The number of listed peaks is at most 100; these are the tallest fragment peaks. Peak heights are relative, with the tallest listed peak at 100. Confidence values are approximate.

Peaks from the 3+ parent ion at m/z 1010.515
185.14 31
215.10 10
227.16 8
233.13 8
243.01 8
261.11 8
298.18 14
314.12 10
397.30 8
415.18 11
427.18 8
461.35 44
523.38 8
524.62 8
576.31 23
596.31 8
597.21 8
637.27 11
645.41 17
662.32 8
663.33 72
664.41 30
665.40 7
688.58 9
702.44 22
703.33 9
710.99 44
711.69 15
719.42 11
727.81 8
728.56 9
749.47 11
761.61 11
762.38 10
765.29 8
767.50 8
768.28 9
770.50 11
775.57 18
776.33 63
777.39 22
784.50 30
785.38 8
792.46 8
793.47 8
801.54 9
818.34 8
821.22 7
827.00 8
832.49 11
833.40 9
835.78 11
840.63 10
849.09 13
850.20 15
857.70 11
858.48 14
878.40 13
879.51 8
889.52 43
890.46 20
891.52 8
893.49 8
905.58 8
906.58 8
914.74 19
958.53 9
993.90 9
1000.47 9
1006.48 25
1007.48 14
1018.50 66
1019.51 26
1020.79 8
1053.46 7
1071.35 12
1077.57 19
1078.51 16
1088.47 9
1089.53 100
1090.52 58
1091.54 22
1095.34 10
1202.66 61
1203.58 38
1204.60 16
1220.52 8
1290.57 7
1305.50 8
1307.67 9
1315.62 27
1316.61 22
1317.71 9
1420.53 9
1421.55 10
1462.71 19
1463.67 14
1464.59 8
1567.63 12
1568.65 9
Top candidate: IEQLHQEQANNDFFLLAELLSDYIR(+10.01)
Conf.: 99%
PTMs: a heavy SILAC label on R25
Chemical formula: C130[13C]6H207N31[15N]4O43
Theoretical neutral mass: 3028.5170 Da
Bonds covered: 18 of 24
Observed mass: 3028.523 Da
Fragment assignments:
| m/z | ion |
|---|---|
| 185.14 | y1 |
| 298.18 | y2 |
| 461.35 | y3 |
| 576.31 | y4 |
| 663.33 | y5 |
| 776.33 | y6 |
| 889.52 | y7 |
| 1018.50 | y8 |
| 1089.53 | y9 |
| 1202.66 | y10 |
| 1315.62 | y11 |
| 1462.71 | y12 |
| 749.47 | b6 |
| 878.40 | b7 |
| 1077.57 | b9 |
| 596.31 | b10++ |
| 1305.50 | b11 |
| 710.99 | b12++ |
| 1567.63 | b13 |
| 784.50 | b13++ |
| 914.74 | b15++ |
| 1071.35 | b18++ |
| 775.57 | b13-H2O++ |
| 905.58 | b15-H2O++ |
| 215.10 | a2 |
| 1006.48 | b8 or b17++ |
| 664.41 | y5 isotope |
| 777.39 | y6 isotope |
| 879.51 | b7 isotope |
| 890.46 | y7 isotope |
| 1019.51 | y8 isotope |
| 1078.51 | b9 isotope |
| 1090.52 | y9 isotope |
| 1203.58 | y10 isotope |
| 1316.61 | y11 isotope |
| 1463.67 | y12 isotope |
| 1568.65 | b13 isotope |

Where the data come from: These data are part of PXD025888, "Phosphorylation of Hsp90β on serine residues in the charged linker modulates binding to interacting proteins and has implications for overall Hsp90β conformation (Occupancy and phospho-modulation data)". Organism of origin: Homo sapiens. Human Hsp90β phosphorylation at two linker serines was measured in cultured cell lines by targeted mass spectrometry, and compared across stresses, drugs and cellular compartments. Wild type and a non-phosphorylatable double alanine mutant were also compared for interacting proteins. The instrument in this experiment was Orbitrap Fusion. Fragment masses are of low resolution, good to about 0.5 m/z.